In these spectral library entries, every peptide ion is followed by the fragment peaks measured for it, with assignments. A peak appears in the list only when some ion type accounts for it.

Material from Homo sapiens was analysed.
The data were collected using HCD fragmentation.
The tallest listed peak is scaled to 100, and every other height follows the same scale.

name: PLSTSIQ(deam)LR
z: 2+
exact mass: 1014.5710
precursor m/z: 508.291
     Ion m/z      rel_int   Annotation
--------------------------------------
     175.119           24           y1
     183.114           15  int. LS-H2O
     183.149           54           a2
     201.124           17      int. LS
     211.144           15           b2
     288.203           12           y2
     417.243            6           y3
     530.330            6           y4
     617.361            5           y5
     718.408            8           y6
     787.428           25       y7-H2O
     805.442          100           y7
     918.522           23           y8
//
Confidence: 99%